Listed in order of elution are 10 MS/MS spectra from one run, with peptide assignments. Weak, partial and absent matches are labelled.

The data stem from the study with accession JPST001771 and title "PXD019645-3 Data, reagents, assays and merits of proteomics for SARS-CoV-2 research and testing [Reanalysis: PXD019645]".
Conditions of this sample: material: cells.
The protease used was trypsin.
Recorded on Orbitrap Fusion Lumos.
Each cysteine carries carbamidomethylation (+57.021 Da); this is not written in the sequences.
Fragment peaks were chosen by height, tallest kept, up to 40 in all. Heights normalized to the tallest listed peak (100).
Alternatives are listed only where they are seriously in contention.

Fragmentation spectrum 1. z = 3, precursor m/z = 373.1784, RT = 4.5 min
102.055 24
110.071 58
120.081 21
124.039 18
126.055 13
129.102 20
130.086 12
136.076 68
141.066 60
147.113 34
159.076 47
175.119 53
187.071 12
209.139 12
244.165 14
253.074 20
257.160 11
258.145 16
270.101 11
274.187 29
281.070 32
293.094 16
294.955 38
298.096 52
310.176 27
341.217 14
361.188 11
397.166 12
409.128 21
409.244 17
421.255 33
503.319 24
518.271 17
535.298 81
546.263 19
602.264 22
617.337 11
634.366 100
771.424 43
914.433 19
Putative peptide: GECHVNFVR
Estimated confidence: very strong
Annotation: 102.055 -> Imm-E | 110.071 -> Imm-H | 120.081 -> Imm-F | 159.076 -> a2 | 175.119 -> y1 | 187.071 -> b2 | 257.160 -> y2-17 | 270.101 -> int CH-28 | 274.187 -> y2 | 298.096 -> int CH | 361.188 -> int VNF | 397.166 -> int CHV | 421.255 -> y3 | 518.271 -> y4-17 | 535.298 -> y4 | 617.337 -> y5-17 | 634.366 -> y5 | 771.424 -> y6 | 914.433 -> y7-17

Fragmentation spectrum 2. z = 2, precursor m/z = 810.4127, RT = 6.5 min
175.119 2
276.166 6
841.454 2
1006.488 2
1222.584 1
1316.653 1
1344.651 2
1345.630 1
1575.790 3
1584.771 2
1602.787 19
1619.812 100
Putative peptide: RLQSEINMAATETR
Estimated confidence: strong
Annotation: 175.119 -> y1 | 276.166 -> y2 | 841.454 -> b7 | 1006.488 -> y9 | 1222.584 -> y11 | 1316.653 -> a12 | 1344.651 -> b12 | 1619.812 -> precursor

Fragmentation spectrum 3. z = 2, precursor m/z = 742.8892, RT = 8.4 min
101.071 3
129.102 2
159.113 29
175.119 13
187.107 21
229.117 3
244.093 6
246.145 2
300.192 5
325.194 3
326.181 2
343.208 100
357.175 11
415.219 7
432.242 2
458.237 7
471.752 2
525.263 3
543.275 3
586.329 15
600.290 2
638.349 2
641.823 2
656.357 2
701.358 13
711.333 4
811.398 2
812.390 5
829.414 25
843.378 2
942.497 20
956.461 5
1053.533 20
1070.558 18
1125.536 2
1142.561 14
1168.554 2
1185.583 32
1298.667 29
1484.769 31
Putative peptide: SVLDQLQDKDPAR
Estimated confidence: very strong
Annotation: 101.071 -> Imm-Q | 159.113 -> a2 | 175.119 -> y1 | 187.107 -> b2 | 229.117 -> int LD | 244.093 -> int DQ | 300.192 -> b3 | 326.181 -> y3-17 | 343.208 -> y3 | 357.175 -> int LDQ | 415.219 -> b4 | 458.237 -> y4 | 471.752 -> y8^2 | 525.263 -> b5-18 | 543.275 -> b5 | 586.329 -> y5 | 638.349 -> b6-18 | 656.357 -> b6 | 701.358 -> y6 | 811.398 -> y7-18 | 812.390 -> y7-17 | 829.414 -> y7 | 942.497 -> y8 | 1053.533 -> y9-17 | 1070.558 -> y9 | 1125.536 -> b10-17 | 1142.561 -> b10 | 1168.554 -> y10-17 | 1185.583 -> y10 | 1298.667 -> y11 | 1484.769 -> precursor

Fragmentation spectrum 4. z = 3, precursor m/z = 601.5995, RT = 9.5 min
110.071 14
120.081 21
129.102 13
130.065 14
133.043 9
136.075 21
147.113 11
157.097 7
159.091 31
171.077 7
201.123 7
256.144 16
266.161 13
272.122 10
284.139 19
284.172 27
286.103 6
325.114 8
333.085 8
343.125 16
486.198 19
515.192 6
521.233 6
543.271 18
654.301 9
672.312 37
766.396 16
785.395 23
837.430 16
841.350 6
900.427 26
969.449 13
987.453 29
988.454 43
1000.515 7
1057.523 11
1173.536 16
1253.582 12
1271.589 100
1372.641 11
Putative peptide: VGDCTPWSDIECVHK
Estimated confidence: very strong
Annotation: 110.071 -> Imm-H | 129.102 -> a2 | 133.043 -> Imm-C(cam) | 147.113 -> y1 | 157.097 -> b2 | 159.091 -> Imm-W | 256.144 -> int PW-28 | 266.161 -> y2-18 | 272.122 -> b3 | 284.139 -> int PW | 284.172 -> y2 | 333.085 -> int GDC | 486.198 -> int PWSD | 515.192 -> b5-18 | 543.271 -> y4 | 654.301 -> y5-18 | 672.312 -> y5 | 785.395 -> y6 | 900.427 -> y7 | 969.449 -> y8-18 | 987.453 -> y8 | 1173.536 -> y9

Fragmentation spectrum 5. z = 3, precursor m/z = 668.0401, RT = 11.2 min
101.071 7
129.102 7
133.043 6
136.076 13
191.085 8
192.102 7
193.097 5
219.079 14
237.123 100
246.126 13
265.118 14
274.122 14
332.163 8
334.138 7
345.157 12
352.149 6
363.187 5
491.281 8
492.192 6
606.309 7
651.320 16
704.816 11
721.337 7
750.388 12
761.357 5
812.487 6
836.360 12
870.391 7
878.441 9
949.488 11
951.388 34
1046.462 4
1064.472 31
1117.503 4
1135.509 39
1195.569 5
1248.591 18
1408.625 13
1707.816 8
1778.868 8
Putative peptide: LKQEISLLQAQVSNFQR
Estimated confidence: strong
Annotation: 101.071 -> Imm-Q | 651.320 -> y5 | 750.388 -> y6 | 812.487 -> b7 | 878.441 -> y7 | 949.488 -> y8

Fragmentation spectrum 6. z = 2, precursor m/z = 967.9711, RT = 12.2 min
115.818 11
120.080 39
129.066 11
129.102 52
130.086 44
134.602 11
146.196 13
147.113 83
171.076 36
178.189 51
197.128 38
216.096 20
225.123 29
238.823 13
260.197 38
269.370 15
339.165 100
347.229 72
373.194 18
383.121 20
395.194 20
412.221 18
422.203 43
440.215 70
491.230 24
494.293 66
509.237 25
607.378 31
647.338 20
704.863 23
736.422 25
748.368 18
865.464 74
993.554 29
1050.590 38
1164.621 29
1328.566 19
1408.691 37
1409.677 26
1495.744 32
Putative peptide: [Gln->pyro-Glu]-QLNTSDENGKEELFSLK
Estimated confidence: very strong
Annotation: 120.080 -> Imm-F | 129.102 -> y1-18 | 130.086 -> y1-17 | 147.113 -> y1 | 197.128 -> a2 | 216.096 -> int NT | 225.123 -> b2 | 260.197 -> y2 | 339.165 -> b3 | 347.229 -> y3 | 412.221 -> a4 | 422.203 -> b4-18 | 440.215 -> b4 | 494.293 -> y4 | 509.237 -> b5-18 | 607.378 -> y5 | 647.338 -> y11^2 | 736.422 -> y6 | 748.368 -> y13^2 | 865.464 -> y7 | 993.554 -> y8 | 1050.590 -> y9 | 1164.621 -> y10 | 1328.566 -> b12 | 1408.691 -> y12 | 1495.744 -> y13

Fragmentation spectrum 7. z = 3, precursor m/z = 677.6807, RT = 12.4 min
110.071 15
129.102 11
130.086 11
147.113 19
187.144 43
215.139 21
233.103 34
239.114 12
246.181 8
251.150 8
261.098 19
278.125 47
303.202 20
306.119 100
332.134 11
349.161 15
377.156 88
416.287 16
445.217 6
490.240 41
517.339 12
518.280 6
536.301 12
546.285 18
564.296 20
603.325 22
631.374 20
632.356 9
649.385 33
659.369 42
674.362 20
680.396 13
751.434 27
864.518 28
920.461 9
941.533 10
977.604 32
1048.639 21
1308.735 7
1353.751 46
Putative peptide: TIELEGGLLEDHFETTVK
Estimated confidence: weak
Annotation: 110.071 -> Imm-H | 129.102 -> y1-18 | 130.086 -> y1-17 | 147.113 -> y1 | 187.144 -> a2 | 215.139 -> b2 | 246.181 -> y2

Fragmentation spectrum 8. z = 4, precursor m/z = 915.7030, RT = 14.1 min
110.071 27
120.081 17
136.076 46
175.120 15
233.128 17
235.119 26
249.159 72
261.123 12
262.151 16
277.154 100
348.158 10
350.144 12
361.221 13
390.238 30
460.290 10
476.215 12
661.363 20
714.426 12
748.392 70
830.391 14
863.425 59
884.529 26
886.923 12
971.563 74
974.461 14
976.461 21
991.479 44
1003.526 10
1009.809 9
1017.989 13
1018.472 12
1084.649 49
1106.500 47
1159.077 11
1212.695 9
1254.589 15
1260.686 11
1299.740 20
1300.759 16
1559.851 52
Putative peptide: LYLVFPHDSSALSNSFHHLQLFDQDSSNVVSR
Estimated confidence: strong
Annotation: 110.071 -> Imm-H | 120.081 -> Imm-F | 136.076 -> Imm-Y | 175.120 -> y1 | 235.119 -> int PH | 249.159 -> a2 | 262.151 -> y2 | 277.154 -> b2 | 350.144 -> int PHD | 361.221 -> y3 | 390.238 -> b3 | 460.290 -> y4 | 661.363 -> y6 | 748.392 -> y7 | 863.425 -> y8 | 974.461 -> y9-17 | 976.461 -> y26^3 | 991.479 -> y9 | 1017.989 -> b18-18^2 | 1018.472 -> b18-17^2 | 1106.500 -> y10

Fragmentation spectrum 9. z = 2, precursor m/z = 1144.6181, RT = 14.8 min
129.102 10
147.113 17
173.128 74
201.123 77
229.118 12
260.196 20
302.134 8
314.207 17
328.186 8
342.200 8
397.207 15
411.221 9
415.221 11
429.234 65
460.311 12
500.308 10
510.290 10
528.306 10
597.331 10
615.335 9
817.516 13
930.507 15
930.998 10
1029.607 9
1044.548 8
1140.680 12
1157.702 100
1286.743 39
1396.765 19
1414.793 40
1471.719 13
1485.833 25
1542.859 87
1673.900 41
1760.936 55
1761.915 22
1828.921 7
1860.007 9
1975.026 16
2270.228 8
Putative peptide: SILDVSMGAQEPSRPLFSLIK
Estimated confidence: very strong
Annotation: 129.102 -> y1-18 | 147.113 -> y1 | 173.128 -> a2 | 201.123 -> b2 | 229.118 -> int LD | 260.196 -> y2 | 302.134 -> int DVS | 314.207 -> b3 | 328.186 -> int LDV | 342.200 -> int ILD | 411.221 -> b4-18 | 415.221 -> int LDVS | 429.234 -> b4 | 460.311 -> y4 | 500.308 -> a5 | 510.290 -> b5-18 | 528.306 -> b5 | 615.335 -> b6 | 817.516 -> y7 | 930.507 -> y17^2 | 1140.680 -> y10-17 | 1157.702 -> y10 | 1286.743 -> y11 | 1414.793 -> y12 | 1471.719 -> b14 | 1485.833 -> y13 | 1542.859 -> y14 | 1673.900 -> y15 | 1760.936 -> y16 | 1828.921 -> b17 | 1860.007 -> y17 | 1975.026 -> y18

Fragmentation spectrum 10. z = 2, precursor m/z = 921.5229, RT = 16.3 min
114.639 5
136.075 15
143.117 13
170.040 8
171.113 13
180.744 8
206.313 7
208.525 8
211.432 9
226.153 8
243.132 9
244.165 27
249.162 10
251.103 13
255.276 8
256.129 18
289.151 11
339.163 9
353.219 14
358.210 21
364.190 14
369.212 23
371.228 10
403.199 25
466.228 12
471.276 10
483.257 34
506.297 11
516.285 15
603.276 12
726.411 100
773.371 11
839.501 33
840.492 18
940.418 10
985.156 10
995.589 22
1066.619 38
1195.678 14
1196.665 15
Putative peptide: GLISYLEAGVLPSALNPK
Estimated confidence: very strong
Annotation: 136.075 -> Imm-Y | 143.117 -> a2 | 171.113 -> b2 | 226.153 -> y2-18 | 243.132 -> int LE | 244.165 -> y2 | 251.103 -> int SY | 256.129 -> int PSA | 353.219 -> b4-18 | 358.210 -> y3 | 369.212 -> int LPSA | 371.228 -> b4 | 483.257 -> int PSALN | 516.285 -> b5-18 | 726.411 -> y7 | 839.501 -> y8 | 995.589 -> y10 | 1066.619 -> y11 | 1195.678 -> y12